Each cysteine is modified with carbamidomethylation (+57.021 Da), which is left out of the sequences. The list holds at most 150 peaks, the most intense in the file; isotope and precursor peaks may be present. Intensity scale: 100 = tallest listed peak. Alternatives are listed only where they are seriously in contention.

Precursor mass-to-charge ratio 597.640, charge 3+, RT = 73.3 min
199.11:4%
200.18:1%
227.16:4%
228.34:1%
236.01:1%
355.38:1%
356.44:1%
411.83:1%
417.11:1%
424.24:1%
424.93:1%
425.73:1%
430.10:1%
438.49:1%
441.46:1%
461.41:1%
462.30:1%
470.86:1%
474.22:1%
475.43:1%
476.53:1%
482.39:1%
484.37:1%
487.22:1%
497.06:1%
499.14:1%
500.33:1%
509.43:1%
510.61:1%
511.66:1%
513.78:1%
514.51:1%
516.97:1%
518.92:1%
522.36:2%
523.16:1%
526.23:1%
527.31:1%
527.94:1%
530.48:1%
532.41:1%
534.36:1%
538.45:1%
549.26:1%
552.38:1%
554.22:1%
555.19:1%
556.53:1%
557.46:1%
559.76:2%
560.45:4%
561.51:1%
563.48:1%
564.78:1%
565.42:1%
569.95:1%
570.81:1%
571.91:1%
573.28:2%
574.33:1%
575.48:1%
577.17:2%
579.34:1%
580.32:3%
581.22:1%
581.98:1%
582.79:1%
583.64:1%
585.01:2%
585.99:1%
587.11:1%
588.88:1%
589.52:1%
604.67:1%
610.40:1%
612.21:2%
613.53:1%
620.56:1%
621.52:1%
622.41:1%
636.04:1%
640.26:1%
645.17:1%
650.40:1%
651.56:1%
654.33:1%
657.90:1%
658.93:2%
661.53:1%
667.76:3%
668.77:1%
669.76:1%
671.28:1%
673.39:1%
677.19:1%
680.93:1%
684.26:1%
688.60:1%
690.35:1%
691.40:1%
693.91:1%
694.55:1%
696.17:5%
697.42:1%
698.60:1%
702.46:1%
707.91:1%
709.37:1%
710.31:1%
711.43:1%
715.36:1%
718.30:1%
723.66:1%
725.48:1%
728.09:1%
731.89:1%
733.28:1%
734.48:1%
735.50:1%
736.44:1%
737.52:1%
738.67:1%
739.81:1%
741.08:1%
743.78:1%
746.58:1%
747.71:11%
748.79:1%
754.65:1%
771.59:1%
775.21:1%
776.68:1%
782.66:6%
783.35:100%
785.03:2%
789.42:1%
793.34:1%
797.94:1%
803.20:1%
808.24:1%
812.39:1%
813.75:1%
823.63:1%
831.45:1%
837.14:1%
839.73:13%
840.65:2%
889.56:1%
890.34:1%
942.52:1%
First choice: ILACDDLDEAAKMVVK, high
Calculated monoisotopic mass: 1789.8954 Da; Bond coverage: 5 of 15; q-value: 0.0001; Protein match: Succinate--CoA ligase [ADP-forming] subunit beta, mitochondrial (Sucla2, Q9Z2I9); Position in protein: 427-442
What each peak is: 199.11 (a2), 227.16 (b2), 522.36 (y14+++), 573.28 (b5), 574.33 (b5 iso1), 667.76 (y12++), 747.71 (y13++), 783.35 (y14++ or b7-H2O), 839.73 (y15++)

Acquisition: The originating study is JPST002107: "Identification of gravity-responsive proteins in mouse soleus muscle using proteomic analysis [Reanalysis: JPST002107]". The sample is from Mus musculus. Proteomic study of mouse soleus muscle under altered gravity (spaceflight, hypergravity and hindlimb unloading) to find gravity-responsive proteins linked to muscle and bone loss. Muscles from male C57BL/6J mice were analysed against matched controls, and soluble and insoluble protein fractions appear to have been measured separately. Cleaved with trypsin. Run on LTQ Orbitrap Elite, fragmented with CID. Fragment masses are of low resolution, good to about 0.5 m/z.